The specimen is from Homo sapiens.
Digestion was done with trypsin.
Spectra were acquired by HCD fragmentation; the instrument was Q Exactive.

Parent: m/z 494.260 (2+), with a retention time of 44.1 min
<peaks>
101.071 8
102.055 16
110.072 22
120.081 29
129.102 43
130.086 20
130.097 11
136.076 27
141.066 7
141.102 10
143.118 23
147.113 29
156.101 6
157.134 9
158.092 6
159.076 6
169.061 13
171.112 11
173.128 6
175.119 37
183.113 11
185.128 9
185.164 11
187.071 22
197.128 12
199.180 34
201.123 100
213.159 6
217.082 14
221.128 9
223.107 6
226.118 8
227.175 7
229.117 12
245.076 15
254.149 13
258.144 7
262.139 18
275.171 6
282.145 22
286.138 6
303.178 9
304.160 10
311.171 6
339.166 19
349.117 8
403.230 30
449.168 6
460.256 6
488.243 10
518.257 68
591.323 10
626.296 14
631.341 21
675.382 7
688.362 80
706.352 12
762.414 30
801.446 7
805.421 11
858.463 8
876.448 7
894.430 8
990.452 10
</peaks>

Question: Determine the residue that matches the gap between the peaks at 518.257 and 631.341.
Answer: The step is 113.084; leucine or isoleucine (L/I) has residue mass 113.084 and matches it.

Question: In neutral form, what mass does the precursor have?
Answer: 986.505 Da, where the mass equals 2 times (m/z − 1.00728).

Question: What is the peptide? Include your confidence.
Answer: EGLGLDVER - 99%

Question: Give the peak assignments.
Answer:
* 175.119 = y1
* 304.160 = y2
* 403.230 = y3
* 518.257 = y4
* 631.341 = y5
* 688.362 = y6
* 801.446 = y7
* 858.463 = y8
* 187.071 = b2
* 158.092 = y1-NH3
* 169.061 = b2-H2O
* 282.145 = b3-H2O
* 339.166 = b4-H2O
* 102.055 = a1
* 159.076 = a2
* 286.138 = internal GLD

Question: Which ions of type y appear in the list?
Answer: y1, y2, y3, y4, y5, y6, y7 and y8.